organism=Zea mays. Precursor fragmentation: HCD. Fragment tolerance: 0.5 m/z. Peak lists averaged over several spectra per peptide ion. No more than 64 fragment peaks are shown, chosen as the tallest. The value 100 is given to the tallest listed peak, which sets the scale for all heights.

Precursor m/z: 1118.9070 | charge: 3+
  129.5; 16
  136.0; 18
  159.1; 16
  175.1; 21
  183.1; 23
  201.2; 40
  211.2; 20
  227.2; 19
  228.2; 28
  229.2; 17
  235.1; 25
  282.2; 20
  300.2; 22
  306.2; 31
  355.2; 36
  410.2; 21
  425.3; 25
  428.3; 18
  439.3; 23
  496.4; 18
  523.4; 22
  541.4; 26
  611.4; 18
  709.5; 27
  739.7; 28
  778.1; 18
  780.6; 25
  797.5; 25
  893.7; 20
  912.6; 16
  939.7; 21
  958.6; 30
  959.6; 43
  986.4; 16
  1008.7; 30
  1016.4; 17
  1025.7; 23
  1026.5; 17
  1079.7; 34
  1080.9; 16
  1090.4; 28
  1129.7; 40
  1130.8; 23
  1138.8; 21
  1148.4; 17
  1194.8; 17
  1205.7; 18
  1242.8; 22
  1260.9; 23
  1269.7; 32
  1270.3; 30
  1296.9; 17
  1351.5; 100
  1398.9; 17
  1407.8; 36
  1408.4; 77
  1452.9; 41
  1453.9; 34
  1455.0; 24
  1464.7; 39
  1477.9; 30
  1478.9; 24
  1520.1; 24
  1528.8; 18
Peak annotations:
- immonium Y, 136.0
- b2-H2O, 183.1
- b2, 201.2
- b3-H2O, 282.2
- b3, 300.2
- y3, 355.2
- b4-H2O, 410.2
- b4, 428.3
- b5-H2O, 523.4
- b5, 541.4
- y7, 709.5
- y8, 780.6
- y9, 893.7
- y18(2+), 939.7
- y10, 1008.7
- y20(2+), 1025.7
- y11, 1079.7
- y21(2+), 1090.4
- b20-H2O(2+), 1129.7
- b20(2+) or y22-H2O(2+), 1138.8
- y12, 1194.8
- y24-H2O(2+), 1260.9
- y24(2+), 1269.7
- y25(2+), 1351.5
- y26-H2O(2+), 1398.9
- y26(2+), 1407.8
- y27(2+), 1464.7
- b13, 1477.9
- b13 13C, 1478.9
Putative IDs:
1. EAVQLLYEDDEGDRVLLTTDADLAGALLHAK (very strong, 99%)
Elemental formula: C146H236N38O52
Calculated monoisotopic mass: 3353.6991 Da
Bond coverage: 16 of 30